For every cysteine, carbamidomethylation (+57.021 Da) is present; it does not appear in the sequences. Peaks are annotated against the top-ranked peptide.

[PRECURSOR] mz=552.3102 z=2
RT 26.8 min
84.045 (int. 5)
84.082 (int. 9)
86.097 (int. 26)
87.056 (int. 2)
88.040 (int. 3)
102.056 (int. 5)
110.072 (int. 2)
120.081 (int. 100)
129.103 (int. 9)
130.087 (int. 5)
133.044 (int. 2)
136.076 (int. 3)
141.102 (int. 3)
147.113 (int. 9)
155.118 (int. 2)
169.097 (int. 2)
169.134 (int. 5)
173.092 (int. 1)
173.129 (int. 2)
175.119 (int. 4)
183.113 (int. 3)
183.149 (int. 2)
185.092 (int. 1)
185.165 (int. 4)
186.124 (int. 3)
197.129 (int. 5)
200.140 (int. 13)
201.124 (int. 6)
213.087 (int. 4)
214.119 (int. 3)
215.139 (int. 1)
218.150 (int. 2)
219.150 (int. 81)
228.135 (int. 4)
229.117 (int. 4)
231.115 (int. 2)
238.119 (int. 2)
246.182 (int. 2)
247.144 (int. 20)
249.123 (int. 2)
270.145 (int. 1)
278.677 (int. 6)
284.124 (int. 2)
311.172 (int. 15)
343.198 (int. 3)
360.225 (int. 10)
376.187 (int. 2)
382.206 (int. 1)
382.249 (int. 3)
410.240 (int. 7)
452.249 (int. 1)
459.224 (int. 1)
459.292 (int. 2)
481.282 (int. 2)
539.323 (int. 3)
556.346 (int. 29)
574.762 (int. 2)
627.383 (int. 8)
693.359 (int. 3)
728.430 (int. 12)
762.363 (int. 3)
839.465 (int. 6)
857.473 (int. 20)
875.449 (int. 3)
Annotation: imm. E-18 (84.045); imm. K-17 (84.082); imm. N (87.056); imm. E (102.056); imm. F (120.081); y1-18 (129.103); y1-17 (130.087); internal AP-28 (141.102); y1 (147.113); internal AP (169.097); internal PV-28 (169.134); internal TA (173.092); internal VN-28 (186.124); internal PV (197.129); internal VE-28 (201.124); internal VN (214.119); a2 (219.150); internal VE (229.117); y2 (246.182); b2 (247.144); internal TAP (270.145); y5^2 (278.677); internal PVN (311.172); y3-17 (343.198); y3 (360.225); b3 (376.187); internal APVN (382.206); internal PVNV (410.240); b4-18 (459.224); y4 (459.292); y5-17 (539.323); y5 (556.346); y6 (627.383); y7 (728.430); y8-18 (839.465); y8 (857.473)
Assignment: FVETAPVNVK, secure
Modified residues: none | Chemical formula: C51H82N12O15 | Precursor mass error: +3.2 ppm | Intensity explained: 80% | Bond coverage: 8 of 9 | Precursor neutral mass: 1102.606 Da | Residues whose order the peaks leave open: F1-V2

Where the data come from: The sample was digested using trypsin. Fragmentation = HCD.